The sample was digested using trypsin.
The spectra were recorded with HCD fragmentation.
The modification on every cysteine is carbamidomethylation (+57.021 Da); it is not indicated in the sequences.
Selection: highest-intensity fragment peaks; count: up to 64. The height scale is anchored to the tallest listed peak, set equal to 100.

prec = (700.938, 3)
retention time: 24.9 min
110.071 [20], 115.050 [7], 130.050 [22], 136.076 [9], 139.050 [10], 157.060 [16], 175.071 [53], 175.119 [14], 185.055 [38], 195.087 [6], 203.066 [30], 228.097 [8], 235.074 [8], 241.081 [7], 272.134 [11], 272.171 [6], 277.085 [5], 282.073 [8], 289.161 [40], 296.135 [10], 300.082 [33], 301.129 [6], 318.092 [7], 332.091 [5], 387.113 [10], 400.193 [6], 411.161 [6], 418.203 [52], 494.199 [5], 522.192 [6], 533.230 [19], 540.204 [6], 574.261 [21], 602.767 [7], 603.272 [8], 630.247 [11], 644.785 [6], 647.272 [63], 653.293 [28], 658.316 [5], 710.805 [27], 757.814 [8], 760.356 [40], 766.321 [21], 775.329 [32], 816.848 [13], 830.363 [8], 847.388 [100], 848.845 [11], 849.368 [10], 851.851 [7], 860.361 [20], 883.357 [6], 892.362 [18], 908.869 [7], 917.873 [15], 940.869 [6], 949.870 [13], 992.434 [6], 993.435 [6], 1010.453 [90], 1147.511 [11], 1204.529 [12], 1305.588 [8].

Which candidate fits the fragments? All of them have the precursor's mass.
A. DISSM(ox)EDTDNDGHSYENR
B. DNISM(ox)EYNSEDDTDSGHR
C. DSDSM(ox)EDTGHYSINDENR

Candidate C. b and y ions matched to peaks: 3 for A, 1 for B and 21 for C.

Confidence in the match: confident
Interpreted peaks:
y7: 847.388
y8: 1010.453
y5: 647.272
a2: 175.071
y3: 418.203
y6: 760.356
y2: 289.161
b2-H2O: 185.055
b3-H2O: 300.082
y13++: 775.329
b2: 203.066
y11++: 653.293
y12++: 710.805
y9++: 574.261
y13-H2O++: 766.321
immonium H: 110.071
y15-CH4SO++: 860.361
y4: 533.230
y15++: 892.362
y16-CH4SO++: 917.873
y1: 175.119
y16++: 949.870
y14-CH4SO++: 816.848
y10: 1204.529
y5-NH3: 630.247
y9: 1147.511
y14++: 848.845
y2-NH3: 272.134
b4-H2O: 387.113
int. TGH: 296.135
immonium Y: 136.076
int. SM(ox): 235.074
y10++ iso1: 603.272
y11: 1305.588
y7-NH3: 830.363
b3: 318.092
y10++: 602.767
int. HY: 301.129
int. GH: 195.087
int. DTGH: 411.161
y3-H2O: 400.193
y16-H2O++: 940.869
y8-H2O iso1: 993.435
y11-NH3++: 644.785
y8-H2O: 992.434
y15-H2O++: 883.357
int. M(ox)E: 277.085